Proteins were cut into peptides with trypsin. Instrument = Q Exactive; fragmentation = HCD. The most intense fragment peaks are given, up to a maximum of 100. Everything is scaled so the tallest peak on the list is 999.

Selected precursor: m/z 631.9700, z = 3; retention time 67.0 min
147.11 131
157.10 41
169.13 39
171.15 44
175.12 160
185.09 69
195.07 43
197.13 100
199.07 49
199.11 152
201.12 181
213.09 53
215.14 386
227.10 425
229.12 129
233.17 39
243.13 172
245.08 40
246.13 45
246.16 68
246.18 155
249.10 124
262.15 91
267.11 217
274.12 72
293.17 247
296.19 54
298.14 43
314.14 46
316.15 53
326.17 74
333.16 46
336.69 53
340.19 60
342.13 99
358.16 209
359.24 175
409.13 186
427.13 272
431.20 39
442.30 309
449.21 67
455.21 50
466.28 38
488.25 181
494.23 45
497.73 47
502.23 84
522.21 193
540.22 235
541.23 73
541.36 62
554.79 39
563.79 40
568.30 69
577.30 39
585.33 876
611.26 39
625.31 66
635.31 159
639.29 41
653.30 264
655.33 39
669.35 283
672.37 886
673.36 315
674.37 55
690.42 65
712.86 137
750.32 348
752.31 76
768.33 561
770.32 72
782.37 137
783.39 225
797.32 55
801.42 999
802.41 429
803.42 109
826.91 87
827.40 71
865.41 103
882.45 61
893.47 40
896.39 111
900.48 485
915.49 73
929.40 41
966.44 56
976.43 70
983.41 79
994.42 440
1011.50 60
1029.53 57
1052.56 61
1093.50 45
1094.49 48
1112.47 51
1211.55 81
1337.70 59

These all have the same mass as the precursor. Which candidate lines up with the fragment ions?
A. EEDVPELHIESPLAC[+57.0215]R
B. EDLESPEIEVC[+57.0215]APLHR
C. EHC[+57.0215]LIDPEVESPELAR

Best fit: C

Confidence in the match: high
Identified fragments:
ion	m/z
y1	175.12
y2	246.16
y3	359.24
y5	585.33
y5^2	293.17
y6	672.37
y6^2	336.69
y7	801.42
y8	900.48
y9	1029.53
y10^2	563.79
b2	267.11
b3	427.13
b4	540.22
b5	653.30
b6	768.33
b8	994.42
b8^2	497.73
b9	1093.50
y5-NH3	568.30
y6-NH3	655.33
y7-H2O	783.39
y8-H2O	882.45
y9-H2O	1011.50
y10-H2O^2	554.79
b2-H2O	249.10
b3-H2O	409.13
b4-H2O	522.21
b5-H2O	635.31
b6-H2O	750.32
b8-H2O	976.43
a5	625.31
a8	966.44
SP-CO internal	157.10
SP internal	185.09
PE-CO internal	199.11
ID-CO internal	201.12
DP internal	213.09
EL-CO internal	215.14
PE internal	227.10
ID internal	229.12
EL internal	243.13
C[+57.0215]L-CO internal	246.13
C[+57.0215]L internal	274.12
VES-H2O internal	298.14
ESP internal	314.14
VES internal	316.15
IDP internal	326.17
PEL internal	340.19
DPE internal	342.13
EVE internal	358.16
IDPE internal	455.21
C[+57.0215]LID internal	502.23
PEVESP internal	639.29
b9 isotope	1094.49